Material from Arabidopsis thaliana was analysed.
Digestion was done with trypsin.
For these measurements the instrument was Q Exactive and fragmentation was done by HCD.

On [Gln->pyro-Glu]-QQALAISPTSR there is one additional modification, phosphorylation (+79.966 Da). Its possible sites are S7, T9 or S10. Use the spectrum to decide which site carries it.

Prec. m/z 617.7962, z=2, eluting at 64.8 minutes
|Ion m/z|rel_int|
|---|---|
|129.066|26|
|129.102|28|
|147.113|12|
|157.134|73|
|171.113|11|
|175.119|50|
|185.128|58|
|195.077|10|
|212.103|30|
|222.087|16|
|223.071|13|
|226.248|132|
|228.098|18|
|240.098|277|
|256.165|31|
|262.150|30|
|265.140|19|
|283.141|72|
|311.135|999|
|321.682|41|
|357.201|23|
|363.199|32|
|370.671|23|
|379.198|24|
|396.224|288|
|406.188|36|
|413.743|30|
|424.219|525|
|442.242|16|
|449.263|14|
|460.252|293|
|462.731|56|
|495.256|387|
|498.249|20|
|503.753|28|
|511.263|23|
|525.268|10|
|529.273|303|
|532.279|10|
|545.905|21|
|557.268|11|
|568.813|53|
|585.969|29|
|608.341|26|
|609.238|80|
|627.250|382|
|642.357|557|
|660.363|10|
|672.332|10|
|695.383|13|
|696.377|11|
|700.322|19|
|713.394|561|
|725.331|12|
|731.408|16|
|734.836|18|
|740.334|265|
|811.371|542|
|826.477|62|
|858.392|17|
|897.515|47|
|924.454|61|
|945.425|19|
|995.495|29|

A modification at S7 accounts for y_3 at 363.199 and y_4 at 460.252, whereas one at T9 does not. Take y_2 at 262.150, y_3 at 363.199 and y_4 at 460.252: this evidence fits S7 and not S10. The peptide is [Gln->pyro-Glu]-QQALAIS[Phospho]PTSR, with the modification on S7.

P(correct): 99%
Peak assignments: 175.119 (y_1), 262.150 (y_2), 363.199 (y_3), 460.252 (y_4), 627.250 (y_5), 740.334 (y_6), 370.671 (y_6^2), 811.371 (y_7), 406.188 (y_7^2), 924.454 (y_8), 462.731 (y_8^2), 995.495 (y_9), 498.249 (y_9^2), 240.098 (b_2), 311.135 (b_3), 424.219 (b_4), 495.256 (b_5), 608.341 (b_6), 442.242 (y_4-H2O), 529.273 (y_5-H3PO4), 609.238 (y_5-H2O), 265.140 (y_5-H3PO4^2), 642.357 (y_6-H3PO4), 321.682 (y_6-H3PO4^2), 713.394 (y_7-H3PO4), 357.201 (y_7-H3PO4^2), 826.477 (y_8-H3PO4), 413.743 (y_8-H3PO4^2), 897.515 (y_9-H3PO4), 449.263 (y_9-H3PO4^2), 222.087 (b_2-H2O), 223.071 (b_2-NH3), 212.103 (a_2), 283.141 (a_3), 396.224 (a_4), 157.134 (int. AL-CO), 185.128 (int. AL), 256.165 (int. ALA)